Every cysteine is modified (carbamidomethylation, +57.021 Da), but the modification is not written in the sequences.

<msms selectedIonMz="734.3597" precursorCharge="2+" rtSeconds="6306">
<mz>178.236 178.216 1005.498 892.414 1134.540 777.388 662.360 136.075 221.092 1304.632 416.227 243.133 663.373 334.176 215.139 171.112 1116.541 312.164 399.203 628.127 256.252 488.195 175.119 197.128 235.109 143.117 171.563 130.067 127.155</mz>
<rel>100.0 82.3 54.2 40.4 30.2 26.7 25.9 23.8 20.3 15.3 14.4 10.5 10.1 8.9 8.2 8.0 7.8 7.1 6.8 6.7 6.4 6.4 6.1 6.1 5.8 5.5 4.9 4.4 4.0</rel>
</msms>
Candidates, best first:
  YGLELDDFVSGPR - almost certain
Calculated mass: 1466.7042 Da; Intensity explained: 52%; Observed mass: 1466.705 Da; Stretches of unproven order: Y1-G2, F8-V9, S10-P12
Identified fragments: 1005.498: y9; 892.414: y8; 1134.540: y10; 777.388: y7; 662.360: y6; 136.075: imm Y; 221.092: b2; 416.227: y4; 243.133: int(LE); 334.176: b3; 215.139: int(LE-28); 171.112: int(GL); 312.164: y3-17; 175.119: y1; 143.117: int(GL-28)

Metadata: Taxonomy: Arabidopsis thaliana. Digestion enzyme: trypsin. Dissociation method: HCD.